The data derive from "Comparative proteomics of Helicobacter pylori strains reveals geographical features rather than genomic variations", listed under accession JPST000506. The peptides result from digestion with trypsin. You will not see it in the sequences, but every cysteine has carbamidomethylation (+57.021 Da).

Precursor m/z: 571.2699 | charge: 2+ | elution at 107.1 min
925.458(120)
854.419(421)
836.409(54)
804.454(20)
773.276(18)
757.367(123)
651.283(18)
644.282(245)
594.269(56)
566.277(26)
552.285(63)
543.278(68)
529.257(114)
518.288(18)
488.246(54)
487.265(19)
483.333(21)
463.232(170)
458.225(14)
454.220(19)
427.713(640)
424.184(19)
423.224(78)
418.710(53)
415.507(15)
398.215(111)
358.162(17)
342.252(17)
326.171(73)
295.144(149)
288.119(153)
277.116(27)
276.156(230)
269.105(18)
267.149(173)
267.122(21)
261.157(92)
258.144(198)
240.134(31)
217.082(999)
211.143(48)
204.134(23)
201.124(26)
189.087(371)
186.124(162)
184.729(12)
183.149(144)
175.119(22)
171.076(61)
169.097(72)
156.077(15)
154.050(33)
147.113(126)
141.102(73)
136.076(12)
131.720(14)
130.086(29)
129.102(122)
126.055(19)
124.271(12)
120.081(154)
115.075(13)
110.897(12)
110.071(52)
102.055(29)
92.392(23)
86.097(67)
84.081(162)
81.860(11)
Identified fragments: y1 +K = 147.113 | y2 +G = 204.134 | y3 +G = 261.157 | y4 +H = 398.215 | y5 +M = 529.257 | y6 +D = 644.282 | y7 +I = 757.367 | y8 +P = 854.419 | y8^2 = 427.713 | y9 +A = 925.458 | y9^2 = 463.232 | b2 +SE = 217.082 | b3 +A = 288.119 | y1-H2O = 129.102 | y1-NH3 = 130.086 | y2-H2O = 186.124 | y8-H2O = 836.409 | y8-H2O^2 = 418.710 | a2 = 189.087 | internal AP-CO = 141.102 | internal AP = 169.097 | internal PI-CO = 183.149 | internal PI = 211.143 | internal MH = 269.105 | internal PID = 326.171 | internal PIDMH = 594.269 | imm(K-NH3) = 84.081 | imm(L/I) = 86.097 | imm(E) = 102.055 | imm(H) = 110.071
Best candidate: SEAPIDMHGGK
Confidence: 99%
Monoisotopic mass: 1140.5234 Da | Matched intensity: 74% | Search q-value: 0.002 | Measured neutral mass: 1140.525 Da | Termini: one end was not made by the enzyme | Stretches of unproven order: S1-E2